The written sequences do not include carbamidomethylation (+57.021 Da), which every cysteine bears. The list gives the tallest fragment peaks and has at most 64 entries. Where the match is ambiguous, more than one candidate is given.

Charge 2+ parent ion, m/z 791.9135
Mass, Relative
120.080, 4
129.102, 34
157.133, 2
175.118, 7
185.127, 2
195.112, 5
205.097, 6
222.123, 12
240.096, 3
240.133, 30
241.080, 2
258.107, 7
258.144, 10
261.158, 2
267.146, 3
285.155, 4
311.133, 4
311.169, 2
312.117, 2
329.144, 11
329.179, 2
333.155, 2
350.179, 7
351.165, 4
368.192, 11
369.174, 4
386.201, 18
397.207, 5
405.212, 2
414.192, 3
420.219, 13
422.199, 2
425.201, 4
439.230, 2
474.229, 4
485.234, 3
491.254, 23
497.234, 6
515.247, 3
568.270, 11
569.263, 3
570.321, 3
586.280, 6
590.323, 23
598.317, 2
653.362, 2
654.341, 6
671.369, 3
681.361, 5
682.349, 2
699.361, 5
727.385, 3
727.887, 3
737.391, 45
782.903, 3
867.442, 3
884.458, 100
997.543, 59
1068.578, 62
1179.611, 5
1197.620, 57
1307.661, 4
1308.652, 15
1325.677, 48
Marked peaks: F immonium = 120.080, internal AI-28 = 157.133, y_1 = 175.118, internal AI = 185.127, internal QE-18 = 240.096, b_2-18 = 240.133, internal QE = 258.107, b_2 = 258.144, internal IF = 261.158, internal QEA-18 = 311.133, internal QEA = 329.144, internal VAGT = 329.179, b_3-18 = 368.192, b_3-17 = 369.174, b_3 = 386.201, y_4 = 420.219, y_5-17 = 474.229, y_5 = 491.254, b_4-18 = 497.234, b_4 = 515.247, b_5-18 = 568.270, b_5 = 586.280, y_6 = 590.323, y_12-18^2 = 654.341, a_6 = 671.369, b_6 = 699.361, y_13^2 = 727.385, y_13^2 13C = 727.887, y_7 = 737.391, parent-18^2 = 782.903, y_8 = 884.458, y_9 = 997.543, y_10 = 1068.578, y_11-18 = 1179.611, y_11 = 1197.620, y_12-18 = 1307.661, y_12-17 = 1308.652, y_12 = 1325.677
Best hit: EKQEAIFFVAGTSR 99%
Calculated mass: 1581.8151 Da
Matched intensity: 84%
From protein: HSP90B (MEDL_30224, A0A8S3SEB5)
Taxon: Mytilus edulis

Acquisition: The sample originates from Mytilus edulis. Sample conditions: material: digestive gland mitochondria; extract: phosphoprotein enrichment; treatment: hypoxia-reoxygenation (10 min anoxia, 15 min reoxygenation). Protein digestion was performed with trypsin. Data acquired on Q Exactive.